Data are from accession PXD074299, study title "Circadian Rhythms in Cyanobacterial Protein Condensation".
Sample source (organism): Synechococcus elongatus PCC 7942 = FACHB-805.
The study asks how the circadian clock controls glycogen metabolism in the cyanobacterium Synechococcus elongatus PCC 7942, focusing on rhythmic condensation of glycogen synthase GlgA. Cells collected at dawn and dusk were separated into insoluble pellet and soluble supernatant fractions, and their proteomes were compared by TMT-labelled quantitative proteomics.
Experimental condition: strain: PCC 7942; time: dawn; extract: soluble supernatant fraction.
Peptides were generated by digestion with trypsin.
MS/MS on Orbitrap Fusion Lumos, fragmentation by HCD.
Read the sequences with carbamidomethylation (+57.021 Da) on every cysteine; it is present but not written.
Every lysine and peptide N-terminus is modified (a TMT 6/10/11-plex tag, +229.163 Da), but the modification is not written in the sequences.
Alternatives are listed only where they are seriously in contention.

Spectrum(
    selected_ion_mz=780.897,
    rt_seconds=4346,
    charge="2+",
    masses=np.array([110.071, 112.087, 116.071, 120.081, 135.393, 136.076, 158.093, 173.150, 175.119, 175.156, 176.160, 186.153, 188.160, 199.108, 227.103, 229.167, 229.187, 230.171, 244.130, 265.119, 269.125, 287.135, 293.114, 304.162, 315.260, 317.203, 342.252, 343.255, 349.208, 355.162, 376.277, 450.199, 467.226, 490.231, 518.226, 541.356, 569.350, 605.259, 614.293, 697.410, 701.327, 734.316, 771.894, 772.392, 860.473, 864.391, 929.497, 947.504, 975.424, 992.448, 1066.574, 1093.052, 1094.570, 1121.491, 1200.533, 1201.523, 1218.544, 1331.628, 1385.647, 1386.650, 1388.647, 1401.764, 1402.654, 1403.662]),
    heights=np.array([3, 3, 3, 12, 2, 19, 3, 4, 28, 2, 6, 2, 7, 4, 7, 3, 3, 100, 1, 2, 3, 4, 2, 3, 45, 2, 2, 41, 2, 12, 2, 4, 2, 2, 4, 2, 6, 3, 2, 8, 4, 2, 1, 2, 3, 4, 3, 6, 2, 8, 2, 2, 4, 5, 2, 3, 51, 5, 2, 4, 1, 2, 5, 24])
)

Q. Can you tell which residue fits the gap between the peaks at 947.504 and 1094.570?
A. The interval measures 147.066 and matches phenylalanine (F), residue mass 147.068.

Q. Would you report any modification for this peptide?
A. No, none.

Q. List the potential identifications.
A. LPEQYSFYER 0.99

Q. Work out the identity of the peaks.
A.
| m/z | ion |
|---|---|
| 112.087 | R-17 immonium |
| 120.081 | F immonium |
| 136.076 | Y immonium |
| 158.093 | y1-17 |
| 175.119 | y1 |
| 199.108 | int PE-28 |
| 227.103 | int PE |
| 230.171 | tag ion |
| 265.119 | int YE-28 |
| 287.135 | y2-17 |
| 293.114 | int YE |
| 304.162 | y2 |
| 315.260 | a1 |
| 343.255 | b1 |
| 355.162 | int PEQ |
| 450.199 | y3-17 |
| 467.226 | y3 |
| 518.226 | int PEQY |
| 541.356 | a3 |
| 569.350 | b3 |
| 605.259 | int PEQYS |
| 614.293 | y4 |
| 697.410 | b4 |
| 701.327 | y5 |
| 771.894 | prec-18(2+) |
| 772.392 | prec-17(2+) |
| 860.473 | b5 |
| 864.391 | y6 |
| 929.497 | b6-18 |
| 947.504 | b6 |
| 975.424 | y7-17 |
| 992.448 | y7 |
| 1066.574 | a7 |
| 1094.570 | b7 |
| 1121.491 | y8 |
| 1200.533 | y9-18 |
| 1201.523 | y9-17 |
| 1218.544 | y9 |

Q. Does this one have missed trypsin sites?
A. None were missed.

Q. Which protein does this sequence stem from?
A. Circadian input-output histidine kinase CikA (cikA, Q9KHI5), residues 283 to 292.

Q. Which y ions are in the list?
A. y1, y2, y3, y4, y5, y6, y7, y8 and y9.

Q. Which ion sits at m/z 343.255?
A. The peak at m/z 343.255 is assigned to b1, which represents the first residue (L), charge 1+.